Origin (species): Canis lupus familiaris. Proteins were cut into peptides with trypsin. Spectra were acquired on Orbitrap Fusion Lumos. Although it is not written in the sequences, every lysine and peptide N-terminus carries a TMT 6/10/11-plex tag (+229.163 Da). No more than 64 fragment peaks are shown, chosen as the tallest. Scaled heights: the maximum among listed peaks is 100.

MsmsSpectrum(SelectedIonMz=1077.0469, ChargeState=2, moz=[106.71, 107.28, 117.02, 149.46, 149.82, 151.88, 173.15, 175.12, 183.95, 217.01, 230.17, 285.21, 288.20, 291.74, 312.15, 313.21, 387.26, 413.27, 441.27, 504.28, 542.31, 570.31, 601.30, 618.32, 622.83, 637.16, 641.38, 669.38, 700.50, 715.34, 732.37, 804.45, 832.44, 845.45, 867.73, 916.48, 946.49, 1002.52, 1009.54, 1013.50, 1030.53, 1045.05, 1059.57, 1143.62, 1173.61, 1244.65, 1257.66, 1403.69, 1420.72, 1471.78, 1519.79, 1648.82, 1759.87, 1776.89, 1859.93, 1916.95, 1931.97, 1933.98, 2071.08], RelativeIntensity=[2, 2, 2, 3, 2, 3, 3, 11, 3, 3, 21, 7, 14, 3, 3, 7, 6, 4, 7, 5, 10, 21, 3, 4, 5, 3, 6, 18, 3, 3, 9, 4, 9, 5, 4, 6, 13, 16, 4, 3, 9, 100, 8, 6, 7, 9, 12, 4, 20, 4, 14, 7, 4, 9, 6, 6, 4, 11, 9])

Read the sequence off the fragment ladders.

Since the precursor at m/z 1077.0469 has charge 2+, its neutral mass is 2152.079 Da.

y ladder (C-terminus first), start = water + proton (19.018):
y1 175.12: +156.10 = R
y2 288.20: +113.08 = L/I
y4 504.28: +216.08 = tentatively C + L/I, or D + T, or E + S, order unknown
y5 618.32: +114.04 = N
y6 732.37: +114.05 = N
y7 845.45: +113.08 = L/I
y8 916.48: +71.03 = A
y9 1030.53: +114.05 = N
y10 1143.62: +113.09 = L/I
y11 1257.66: +114.04 = N
y12 1420.72: +163.06 = Y
y13 1519.79: +99.07 = V
y14 1648.82: +129.03 = E
y15 1776.89: +128.07 = Q
Step from the final y ion to the whole peptide (MH+): 376.20 = M(+15.99) with the terminal +229.16

Putting the steps together: M(+15.99)QEVYNLNALNN[216.08]LR. This is not a full sequence. L = Leu or Ile.

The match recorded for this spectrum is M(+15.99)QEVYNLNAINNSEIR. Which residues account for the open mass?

- SE: calculated 216.075, observed 216.08
Peptide mass: 2152.079 Da (calculated).

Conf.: confident, 99%
Annotation: 175.12 y1; 230.17 intact tag; 288.20 y2; 441.27 b2-CH4SO; 504.28 y4; 570.31 b3-CH4SO; 601.30 y5-NH3; 618.32 y5; 669.38 b4-CH4SO; 715.34 y6-NH3; 732.37 y6; 832.44 b5-CH4SO; 845.45 y7; 916.48 y8; 946.49 b6-CH4SO; 1013.50 y9-NH3; 1030.53 y9; 1045.05 precursor-CH4SO++; 1059.57 b7-CH4SO; 1143.62 y10; 1173.61 b8-CH4SO; 1244.65 b9-CH4SO; 1257.66 y11; 1403.69 y12-NH3; 1420.72 y12; 1471.78 b11-CH4SO; 1519.79 y13; 1648.82 y14; 1759.87 y15-NH3; 1776.89 y15